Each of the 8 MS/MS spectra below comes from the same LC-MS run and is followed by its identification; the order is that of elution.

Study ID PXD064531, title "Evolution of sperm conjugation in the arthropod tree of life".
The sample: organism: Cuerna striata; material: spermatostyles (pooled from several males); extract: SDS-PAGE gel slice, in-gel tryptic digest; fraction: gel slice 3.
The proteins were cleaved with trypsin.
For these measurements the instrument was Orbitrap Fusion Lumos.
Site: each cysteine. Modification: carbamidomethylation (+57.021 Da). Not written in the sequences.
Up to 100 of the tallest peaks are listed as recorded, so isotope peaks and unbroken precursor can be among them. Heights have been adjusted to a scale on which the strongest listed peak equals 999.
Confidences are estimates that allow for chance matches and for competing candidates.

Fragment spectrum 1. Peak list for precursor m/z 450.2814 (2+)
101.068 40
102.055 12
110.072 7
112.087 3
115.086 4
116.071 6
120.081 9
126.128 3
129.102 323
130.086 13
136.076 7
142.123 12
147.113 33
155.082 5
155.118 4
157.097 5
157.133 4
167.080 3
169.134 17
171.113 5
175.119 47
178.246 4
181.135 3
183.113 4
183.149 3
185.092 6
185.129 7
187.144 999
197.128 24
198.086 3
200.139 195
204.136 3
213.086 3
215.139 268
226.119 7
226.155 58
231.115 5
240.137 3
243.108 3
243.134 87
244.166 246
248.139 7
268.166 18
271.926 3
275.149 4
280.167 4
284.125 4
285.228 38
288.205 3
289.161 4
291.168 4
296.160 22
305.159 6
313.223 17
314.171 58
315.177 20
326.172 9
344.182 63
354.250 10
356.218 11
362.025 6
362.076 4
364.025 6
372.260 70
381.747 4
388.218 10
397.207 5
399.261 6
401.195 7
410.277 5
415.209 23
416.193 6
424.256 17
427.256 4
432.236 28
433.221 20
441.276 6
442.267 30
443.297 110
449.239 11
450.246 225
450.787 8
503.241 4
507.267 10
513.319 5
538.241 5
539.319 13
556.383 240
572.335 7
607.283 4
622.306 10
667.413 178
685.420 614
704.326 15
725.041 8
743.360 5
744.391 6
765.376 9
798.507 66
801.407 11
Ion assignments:
147.113 y1+
244.166 y2+
372.260 y3+
443.297 y4+
556.383 y5+
685.420 y6+
798.507 y7+
215.139 b2+
344.182 b3+
129.102 y1-H2O+
130.086 y1-NH3+
226.155 y2-H2O+
354.250 y3-H2O+
667.413 y6-H2O+
197.128 b2-H2O+
326.172 b3-H2O+
187.144 a2+
441.276 precursor-H2O++
157.133 int. LA-CO
185.129 int. LA
200.139 int. AK
243.134 int. LE
296.160 int. ELA-H2O
313.223 int. LAK
314.171 int. ELA
356.218 int. LEL
410.277 int. LAKP
427.256 int. LELA
442.267 int. ELAK
102.055 E immonium
315.177 int. ELA M+1
First choice: TLELAKPK
Estimated confidence: almost certain
Monoisotopic mass: 898.5488 Da; Intensity explained: 82%; Stretches of unproven order: none

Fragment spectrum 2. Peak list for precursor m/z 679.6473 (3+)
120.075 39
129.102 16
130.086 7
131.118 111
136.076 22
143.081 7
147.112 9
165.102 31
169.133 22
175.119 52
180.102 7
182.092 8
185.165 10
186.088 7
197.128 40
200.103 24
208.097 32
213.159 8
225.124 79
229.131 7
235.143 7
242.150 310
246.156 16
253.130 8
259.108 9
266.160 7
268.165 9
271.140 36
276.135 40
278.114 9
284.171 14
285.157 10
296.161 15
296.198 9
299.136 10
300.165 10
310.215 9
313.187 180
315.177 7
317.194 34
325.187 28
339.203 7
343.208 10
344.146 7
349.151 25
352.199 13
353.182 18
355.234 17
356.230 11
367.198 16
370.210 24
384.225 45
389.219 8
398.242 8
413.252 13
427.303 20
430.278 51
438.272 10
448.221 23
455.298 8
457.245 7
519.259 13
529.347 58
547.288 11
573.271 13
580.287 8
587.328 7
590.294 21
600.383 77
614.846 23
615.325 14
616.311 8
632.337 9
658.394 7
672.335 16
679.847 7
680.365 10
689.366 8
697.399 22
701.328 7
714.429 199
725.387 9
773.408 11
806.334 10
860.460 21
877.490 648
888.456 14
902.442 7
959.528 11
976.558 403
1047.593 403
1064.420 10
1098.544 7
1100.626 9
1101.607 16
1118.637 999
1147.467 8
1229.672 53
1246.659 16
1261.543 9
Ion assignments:
147.112 y1+
284.171 y2+
200.103 y3++
806.334 y6+
1064.420 y8+
276.135 b2+
389.219 b3+
129.102 y1-H2O+
130.086 y1-NH3+
266.160 y2-H2O+
259.108 b2-NH3+
136.076 Y immonium
First choice: FQLQPVLM[Oxidation]EEYEDDHK
Estimated confidence: highly likely
Monoisotopic mass: 2035.9197 Da; Intensity explained: 4%; From protein: Transferrin-like domain-containing protein (g.39931, A0A1B6EM23); Stretches of unproven order: F1-Q2, Q4-M8, Y11-D13
Further peaks fit a co-eluting peptide: LQAAVYNAVLAAR, 2+, precursor 680.39. Ions: y1+ 175.119, b2+ 242.150, y2+ 246.156, b3+ 313.187, y3+ 317.194, b4+ 384.225, y4+ 430.278, y5+ 529.347, y6+ 600.383, y7+ 714.429, y8+ 877.490, y9+ 976.558, y10+ 1047.593, y11+ 1118.637

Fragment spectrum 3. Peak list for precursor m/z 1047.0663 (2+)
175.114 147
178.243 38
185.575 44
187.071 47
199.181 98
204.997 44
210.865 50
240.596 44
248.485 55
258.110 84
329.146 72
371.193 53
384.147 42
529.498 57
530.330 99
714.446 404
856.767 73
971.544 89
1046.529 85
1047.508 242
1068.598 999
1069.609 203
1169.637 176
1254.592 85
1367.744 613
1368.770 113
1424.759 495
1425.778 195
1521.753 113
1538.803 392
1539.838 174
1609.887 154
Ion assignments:
530.330 y4+
714.446 y6+
971.544 y9+
1068.598 y10+
1169.637 y11+
1367.744 y13+
1424.759 y14+
1538.803 y15+
199.181 a2+
187.071 int. GE
1069.609 y10+ M+1
First choice: IIGEAANGPTTPAADAILLER
Estimated confidence: highly likely
Monoisotopic mass: 2092.1164 Da; Intensity explained: 65%; Stretches of unproven order: I1-A6, P9-T10, A13-D15, A16-I17, L18-R21

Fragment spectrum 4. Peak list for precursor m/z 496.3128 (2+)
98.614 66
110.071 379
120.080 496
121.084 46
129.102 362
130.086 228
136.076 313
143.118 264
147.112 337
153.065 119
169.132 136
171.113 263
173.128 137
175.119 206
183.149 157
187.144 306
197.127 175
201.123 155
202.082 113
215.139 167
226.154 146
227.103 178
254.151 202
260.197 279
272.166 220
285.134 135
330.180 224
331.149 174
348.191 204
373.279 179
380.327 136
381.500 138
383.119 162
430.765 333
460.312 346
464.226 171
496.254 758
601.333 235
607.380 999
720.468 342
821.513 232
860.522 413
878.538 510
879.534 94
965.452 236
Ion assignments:
147.112 y1+
260.197 y2+
373.279 y3+
460.312 y4+
607.380 y5+
720.468 y6+
821.513 y7+
878.538 y8+
171.113 b2+
129.102 y1-H2O+
130.086 y1-NH3+
860.522 y8-H2O+
430.765 y8-H2O++
254.151 b3-H2O+
601.333 b6-H2O+
143.118 a2+
173.128 int. SI-CO
187.144 int. TL-CO
197.127 int. TL-H2O
201.123 int. SI
215.139 int. TL
330.180 int. LFS-H2O
348.191 int. LFS
120.080 F immonium
121.084 F immonium M+1
879.534 y8+ M+1
First choice: LGTLFSIIK
Estimated confidence: almost certain
Monoisotopic mass: 990.6114 Da; Intensity explained: 66%; From protein: NADH dehydrogenase [ubiquinone] 1 alpha subcomplex subunit 12 (g.12778, A0A1B6FMS2); Stretches of unproven order: none

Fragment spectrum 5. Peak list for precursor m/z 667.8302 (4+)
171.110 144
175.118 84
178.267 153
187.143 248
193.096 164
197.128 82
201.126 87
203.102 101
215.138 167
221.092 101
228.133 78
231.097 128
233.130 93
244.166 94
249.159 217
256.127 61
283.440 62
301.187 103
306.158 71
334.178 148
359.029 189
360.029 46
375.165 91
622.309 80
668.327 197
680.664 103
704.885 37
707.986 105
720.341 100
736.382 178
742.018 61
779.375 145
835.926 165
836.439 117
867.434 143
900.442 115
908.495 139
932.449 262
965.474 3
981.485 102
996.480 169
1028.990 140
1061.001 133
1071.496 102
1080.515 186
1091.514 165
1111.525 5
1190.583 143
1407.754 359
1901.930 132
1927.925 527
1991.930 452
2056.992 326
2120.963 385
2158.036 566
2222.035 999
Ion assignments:
244.166 y2+
301.187 y3+
736.382 y12++
867.434 y14++
1991.930 y16+
996.480 y16++
2120.963 y17+
1061.001 y17++
2222.035 y18+
1111.525 y18++
171.110 b2+
334.178 b3+
932.449 b15++
2056.992 y17-CH4SO+
2158.036 y18-CH4SO+
First choice: LGYLTEEEFDKWVRPEDM[Oxidation]LGPK
Estimated confidence: highly likely
Monoisotopic mass: 2667.2891 Da; Intensity explained: 43%; From protein: Fumarase C C-terminal domain-containing protein (g.31437, A0A1B6FWX4); Stretches of unproven order: L1-G2, F9-D10, K11-P15, E16-L19, P21-K22

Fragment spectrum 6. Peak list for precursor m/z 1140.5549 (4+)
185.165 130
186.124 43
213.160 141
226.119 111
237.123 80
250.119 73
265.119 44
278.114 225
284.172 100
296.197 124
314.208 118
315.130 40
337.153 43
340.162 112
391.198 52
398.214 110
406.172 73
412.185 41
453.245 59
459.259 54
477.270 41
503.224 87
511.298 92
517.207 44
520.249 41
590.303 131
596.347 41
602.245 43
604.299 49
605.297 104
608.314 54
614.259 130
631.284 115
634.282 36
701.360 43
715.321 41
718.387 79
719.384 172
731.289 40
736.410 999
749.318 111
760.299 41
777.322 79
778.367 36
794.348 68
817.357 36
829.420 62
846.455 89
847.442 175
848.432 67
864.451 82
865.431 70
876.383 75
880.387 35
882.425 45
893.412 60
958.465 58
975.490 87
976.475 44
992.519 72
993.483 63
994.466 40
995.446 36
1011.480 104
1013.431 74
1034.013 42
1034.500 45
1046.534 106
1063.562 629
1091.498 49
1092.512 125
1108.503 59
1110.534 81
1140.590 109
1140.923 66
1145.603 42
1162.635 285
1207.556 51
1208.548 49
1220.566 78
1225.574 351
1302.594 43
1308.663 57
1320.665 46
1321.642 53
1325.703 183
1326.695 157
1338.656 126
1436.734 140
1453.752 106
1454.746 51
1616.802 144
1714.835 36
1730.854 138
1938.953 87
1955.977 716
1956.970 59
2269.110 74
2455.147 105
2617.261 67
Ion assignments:
284.172 y2+
398.214 y3+
511.298 y4+
736.410 y6+
992.519 y8+
1063.562 y9+
1162.635 y10+
1325.703 y11+
1453.752 y12+
1616.802 y13+
1730.854 y14+
1955.977 y16+
2455.147 y21+
213.160 b2+
314.208 b3+
477.270 b4+
882.425 b8+
1011.480 b9+
1110.534 b10+
1225.574 b11+
1338.656 b12+
1714.835 b15+
719.384 y6-NH3+
847.442 y7-NH3+
975.490 y8-NH3+
1046.534 y9-NH3+
1145.603 y10-NH3+
1308.663 y11-NH3+
1436.734 y12-NH3+
1938.953 y16-NH3+
1034.013 y17-NH3++
296.197 b3-H2O+
459.259 b4-H2O+
778.367 b7-NH3+
1207.556 b11-H2O+
1321.642 b12-NH3+
185.165 a2+
226.119 int. QP
237.123 int. TY-CO
250.119 int. YN-CO
265.119 int. TY
278.114 int. YN
315.130 int. QGE
340.162 int. PQN
391.198 int. LYN
406.172 int. QNY
412.185 int. TYF
453.245 int. PQLN
503.224 int. PQNY
590.303 int. PQLNH
631.284 int. PQNYQ
794.348 int. PQNYQY
1208.548 b11-H2O+ M+1
1326.695 y11+ M+1
1454.746 y12+ M+1
1956.970 y16+ M+1
First choice: LVTYFGNSEVDLYNVINYGQGEQPQNYQYVAQQPQLNHK
Estimated confidence: almost certain
Monoisotopic mass: 4558.1830 Da; Intensity explained: 74%; From protein: Hemocyanin C-terminal domain-containing protein (g.21748, A0A1B6F5E8); Stretches of unproven order: L1-V2, F5-S8, Y13-V15, I16-Y18, G19-Q23, P24-Q25, P34-Q35, H38-K39

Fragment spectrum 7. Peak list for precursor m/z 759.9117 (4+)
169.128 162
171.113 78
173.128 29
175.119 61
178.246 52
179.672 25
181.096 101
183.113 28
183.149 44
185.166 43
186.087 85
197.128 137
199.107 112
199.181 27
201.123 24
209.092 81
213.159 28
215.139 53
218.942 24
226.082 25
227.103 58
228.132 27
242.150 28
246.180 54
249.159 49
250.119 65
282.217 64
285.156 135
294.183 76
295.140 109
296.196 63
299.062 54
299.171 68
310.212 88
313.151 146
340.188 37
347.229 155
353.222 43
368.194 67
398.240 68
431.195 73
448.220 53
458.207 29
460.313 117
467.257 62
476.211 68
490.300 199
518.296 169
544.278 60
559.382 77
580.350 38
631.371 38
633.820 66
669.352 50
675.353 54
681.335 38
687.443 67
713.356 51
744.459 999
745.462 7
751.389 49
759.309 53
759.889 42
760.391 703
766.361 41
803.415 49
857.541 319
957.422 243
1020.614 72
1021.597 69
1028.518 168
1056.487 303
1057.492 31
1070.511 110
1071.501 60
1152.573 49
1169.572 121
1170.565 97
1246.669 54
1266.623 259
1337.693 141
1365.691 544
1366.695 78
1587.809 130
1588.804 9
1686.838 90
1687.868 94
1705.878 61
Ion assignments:
246.180 y2+
347.229 y3+
460.313 y4+
559.382 y5+
687.443 y6+
744.459 y7+
857.541 y8+
1020.614 y9+
227.103 b2+
340.188 b3+
1246.669 b11+
803.415 b15++
209.092 b2-H2O+
518.296 b5-H2O+
631.371 b6-H2O+
1587.809 b15-H2O+
1686.838 b16-H2O+
1687.868 b16-NH3+
199.107 a2+
285.156 int. GQV
295.140 int. PTN-H2O
299.171 int. IGQ
310.212 int. IPV
313.151 int. PTN
398.240 int. IGQV
448.220 int. NYIG
476.211 int. PTNY
745.462 y7+ M+1
1588.804 b15-H2O+ M+1
First choice: EPIPVLPTVHYNMGGVPTNYIGQVITVK
Estimated confidence: highly likely
Monoisotopic mass: 3035.6154 Da; Intensity explained: 39%; From protein: succinate dehydrogenase (g.20517, A0A1B6EZ12); Stretches of unproven order: E1-P2, P4-Y11, N12-G15, V16-N19, V27-K28

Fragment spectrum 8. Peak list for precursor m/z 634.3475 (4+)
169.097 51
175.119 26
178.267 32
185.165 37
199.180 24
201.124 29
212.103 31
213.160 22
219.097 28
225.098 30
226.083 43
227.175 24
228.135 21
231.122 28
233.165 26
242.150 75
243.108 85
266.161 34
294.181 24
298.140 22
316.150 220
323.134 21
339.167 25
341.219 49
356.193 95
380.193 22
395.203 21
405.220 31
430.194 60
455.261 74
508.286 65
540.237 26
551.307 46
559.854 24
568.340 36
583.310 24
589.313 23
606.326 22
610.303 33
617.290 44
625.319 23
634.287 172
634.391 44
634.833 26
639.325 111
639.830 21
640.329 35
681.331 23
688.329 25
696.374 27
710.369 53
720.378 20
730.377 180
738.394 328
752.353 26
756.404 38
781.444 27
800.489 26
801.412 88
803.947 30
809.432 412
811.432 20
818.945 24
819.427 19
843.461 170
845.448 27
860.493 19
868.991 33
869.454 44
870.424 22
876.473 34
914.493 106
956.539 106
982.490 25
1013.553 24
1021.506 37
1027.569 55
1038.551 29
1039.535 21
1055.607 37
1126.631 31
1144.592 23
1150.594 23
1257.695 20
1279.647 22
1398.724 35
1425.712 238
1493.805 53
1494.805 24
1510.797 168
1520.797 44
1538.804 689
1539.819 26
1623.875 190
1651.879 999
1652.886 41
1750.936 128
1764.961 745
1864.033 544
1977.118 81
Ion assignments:
219.097 y2+
316.150 y3+
430.194 y4+
266.161 b2+
395.203 b3+
508.286 b4+
639.325 b5+
738.394 b6+
809.432 b7+
405.220 b7++
1021.506 b9+
1425.712 b12+
1538.804 b13+
1651.879 b14+
1764.961 b15+
1864.033 b16+
1977.118 b17+
298.140 y3-H2O+
540.237 y5-H2O+
720.378 b6-H2O+
1520.797 b13-H2O+
1510.797 a13+
169.097 int. AP
185.165 int. IV-CO
199.180 int. IL-CO
212.103 int. NP
213.160 int. IV
227.175 int. IL
242.150 int. IQ
243.108 int. QN
341.219 int. VIQ
356.193 int. IQN
380.193 int. HEI
455.261 int. VIQN
617.290 int. PDKEF
730.377 int. PDKEFI
640.329 b5+ M+1
1539.819 b13+ M+1
1652.886 b14+ M+1
First choice: KHEIMVAPDKEFILIVIQNPAE
Estimated confidence: almost certain
Monoisotopic mass: 2533.3614 Da; Intensity explained: 70%; From protein: Roadblock/LAMTOR2 domain-containing protein (g.1223, A0A1B6F9X3); Stretches of unproven order: K1-H2, P8-D9, K10-F12, A21-E22